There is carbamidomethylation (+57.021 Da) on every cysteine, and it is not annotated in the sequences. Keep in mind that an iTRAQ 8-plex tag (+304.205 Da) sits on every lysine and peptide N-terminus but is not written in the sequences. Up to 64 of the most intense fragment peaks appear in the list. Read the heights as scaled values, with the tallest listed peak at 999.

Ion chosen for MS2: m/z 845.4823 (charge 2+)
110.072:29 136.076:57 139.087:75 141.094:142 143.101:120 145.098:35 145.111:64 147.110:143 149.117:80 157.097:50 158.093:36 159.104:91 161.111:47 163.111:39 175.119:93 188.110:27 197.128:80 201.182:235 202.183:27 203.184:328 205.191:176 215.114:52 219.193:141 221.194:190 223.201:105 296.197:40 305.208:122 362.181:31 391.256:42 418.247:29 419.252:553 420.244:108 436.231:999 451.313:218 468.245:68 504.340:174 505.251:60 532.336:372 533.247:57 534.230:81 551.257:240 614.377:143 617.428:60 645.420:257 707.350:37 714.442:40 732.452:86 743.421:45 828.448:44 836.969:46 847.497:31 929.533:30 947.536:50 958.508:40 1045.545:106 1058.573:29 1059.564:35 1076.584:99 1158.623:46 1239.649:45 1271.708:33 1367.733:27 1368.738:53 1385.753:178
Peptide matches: {"NLLSNTEYK": 0.99}
Modified residues: only the fixed ones
Molecular formula: C61[13C]14H124N18[15N]2O23
Precursor mass error: -3.4 ppm
Intensity explained: 36%
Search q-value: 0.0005
Neutral mass: 1688.950 Da
Order taken from the database: N5-T6
Fragment ions: 136.076 is imm(Y); 391.256 is a1; 419.252 is b1; 451.313 is y1; 504.340 is a2; 532.336 is b2; 614.377 is y2; 617.428 is a3; 645.420 is b3; 714.442 is b4-H2O; 732.452 is b4; 743.421 is y3; 836.969 is parent-NH3²⁺; 929.533 is b6-H2O; 947.536 is b6; 958.508 is y5; 1045.545 is y6; 1058.573 is b7-H2O; 1059.564 is b7-NH3; 1076.584 is b7; 1158.623 is y7; 1239.649 is b8; 1271.708 is y8

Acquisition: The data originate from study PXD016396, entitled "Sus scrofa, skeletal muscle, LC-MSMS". Organism: Sus scrofa domesticus. Experimental condition: run type: fraction series; strain: Duroc x Landrace x Large White crossbred; material: longissimus dorsi skeletal muscle; multiplexed diets: control (1.31% lysine), lysine deficiency (0.83% lysine), lysine rescue, pooled reference; fraction: 14. The protein sample was treated with trypsin for digestion. Fragmentation: HCD; instrument: Orbitrap Fusion.